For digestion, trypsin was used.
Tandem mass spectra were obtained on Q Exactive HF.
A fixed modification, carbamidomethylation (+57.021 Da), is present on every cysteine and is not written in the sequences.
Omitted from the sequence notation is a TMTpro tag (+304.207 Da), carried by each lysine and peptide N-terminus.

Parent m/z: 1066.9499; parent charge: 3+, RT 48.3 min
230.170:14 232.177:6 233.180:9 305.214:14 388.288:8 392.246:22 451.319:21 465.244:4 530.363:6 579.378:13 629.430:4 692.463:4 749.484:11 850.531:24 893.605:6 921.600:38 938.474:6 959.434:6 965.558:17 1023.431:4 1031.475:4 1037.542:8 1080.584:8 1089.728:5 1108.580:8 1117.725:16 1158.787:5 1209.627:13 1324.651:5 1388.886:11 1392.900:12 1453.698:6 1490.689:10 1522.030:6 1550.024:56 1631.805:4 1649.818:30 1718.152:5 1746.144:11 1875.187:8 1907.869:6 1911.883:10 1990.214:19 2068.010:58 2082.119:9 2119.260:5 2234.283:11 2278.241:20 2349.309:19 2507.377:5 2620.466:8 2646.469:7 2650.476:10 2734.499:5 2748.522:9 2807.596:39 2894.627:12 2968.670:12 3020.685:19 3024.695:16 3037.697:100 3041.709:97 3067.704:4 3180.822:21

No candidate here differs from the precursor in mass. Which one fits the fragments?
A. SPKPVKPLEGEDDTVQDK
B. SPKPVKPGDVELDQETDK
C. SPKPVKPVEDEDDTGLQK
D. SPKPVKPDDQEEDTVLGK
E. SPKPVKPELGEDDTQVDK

C; SPKPVKPVEDEDDTGLQK. Matches (b and y ions) = 10 for A, 10 for B, 27 for C, 10 for D and 10 for E.

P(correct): 99%
Peak labels: y1 (451.32), y2 (579.38), y3 (692.46), y4 (749.48), y5 (850.53), y6 (965.56), y7 (1080.58), y8 (1209.63), y9 (1324.65), y10 (1453.70), y12 (1649.82), y13 (2082.12), y15 (2278.24), y17 (2807.60), b1 (392.25), b3 (921.60), b5 (1117.73), b6 (1550.02), b8 (1746.14), b9 (1875.19), b10 (1990.21), b11 (2119.26), b12 (2234.28), b13 (2349.31), b15 (2507.38), b16 (2620.47), b17 (2748.52), y12-H2O (1631.81), a3 (893.61), a5 (1089.73), a6 (1522.03), a8 (1718.15), PK internal (530.36), KPV internal (629.43), PKPVK internal (1158.79), tag ion (305.21)